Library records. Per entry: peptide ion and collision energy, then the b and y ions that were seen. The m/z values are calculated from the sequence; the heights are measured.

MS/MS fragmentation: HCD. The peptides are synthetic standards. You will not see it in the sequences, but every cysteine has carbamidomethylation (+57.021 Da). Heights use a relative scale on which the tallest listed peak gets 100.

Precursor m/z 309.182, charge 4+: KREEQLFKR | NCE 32
175.119;100 y1
225.645;4 y3^2
272.148;19 b4^2
285.203;4 b2
303.214;69 y2
336.177;2 b5^2
450.282;58 y3
543.289;21 b4
563.366;14 y4
671.347;2 b5
691.425;3 y5

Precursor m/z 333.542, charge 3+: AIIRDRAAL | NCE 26
132.102;5 y1
185.128;2 b2
203.139;1 y2
274.176;1 y3
351.206;21 y6^2
398.743;3 b7^2
407.748;100 y7^2
430.277;2 y4
434.262;4 b8^2
464.290;48 y8^2
545.304;2 y5
569.341;1 b5
701.405;1 y6
796.479;1 b7

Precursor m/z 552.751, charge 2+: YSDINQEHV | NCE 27
251.103;38 b2
255.145;17 y2
366.130;35 b3
384.188;11 y3
471.220;4 y8^2
479.214;4 b4
512.246;10 y4
593.257;3 b5
626.289;62 y5
721.315;2 b6
739.373;33 y6
854.400;100 y7
941.432;88 y8

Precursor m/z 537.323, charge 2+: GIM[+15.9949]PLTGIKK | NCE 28
147.113;7 y1
171.113;21 b2
275.208;4 y2
318.148;27 b3
378.753;3 y7^2
388.292;1 y3
445.313;3 y4
452.270;60 y8^2
508.812;1 y9^2
546.361;5 y5
629.333;2 b6
659.445;4 y6
686.354;1 b7
756.498;100 y7
799.438;2 b8
903.533;24 y8